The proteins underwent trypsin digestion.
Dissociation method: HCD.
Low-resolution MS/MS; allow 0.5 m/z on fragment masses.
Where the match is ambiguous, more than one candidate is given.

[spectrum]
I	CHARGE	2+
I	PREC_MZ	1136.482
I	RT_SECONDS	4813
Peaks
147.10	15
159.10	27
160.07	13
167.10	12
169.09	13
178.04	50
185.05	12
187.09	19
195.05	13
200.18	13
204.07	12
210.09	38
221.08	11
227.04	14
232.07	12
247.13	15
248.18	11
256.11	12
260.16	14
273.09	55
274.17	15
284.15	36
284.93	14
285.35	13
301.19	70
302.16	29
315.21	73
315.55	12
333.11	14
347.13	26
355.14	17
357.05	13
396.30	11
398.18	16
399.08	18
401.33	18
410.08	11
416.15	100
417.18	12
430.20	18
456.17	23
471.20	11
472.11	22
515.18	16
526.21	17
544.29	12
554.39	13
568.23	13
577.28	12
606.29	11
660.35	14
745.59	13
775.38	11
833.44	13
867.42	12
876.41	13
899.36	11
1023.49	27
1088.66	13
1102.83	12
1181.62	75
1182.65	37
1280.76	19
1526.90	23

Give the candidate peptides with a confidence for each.
NWDVC[Carbamidomethyl]ADMVGTFTDTEDPAK (prob. 99%)

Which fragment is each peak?
147.10 (y1), 315.21 (y3), 430.20 (y4), 660.35 (y6), 775.38 (y7), 876.41 (y8), 1023.49 (y9), 1181.62 (y11), 1280.76 (y12), 1526.90 (y14), 301.19 (b2), 416.15 (b3), 515.18 (b4), 200.18 (y2-H2O), 284.15 (b2-NH3), 398.18 (b3-H2O), 399.08 (b3-NH3), 273.09 (a2), 833.44 (a7), 159.10 (imm W), 417.18 (b3 isotope), 1182.65 (y11 isotope)

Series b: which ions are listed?
b2, b3 and b4.

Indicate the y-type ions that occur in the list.
y1, y3, y4, y6, y7, y8, y9, y11, y12 and y14.

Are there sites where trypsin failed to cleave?
Missed sites: 0.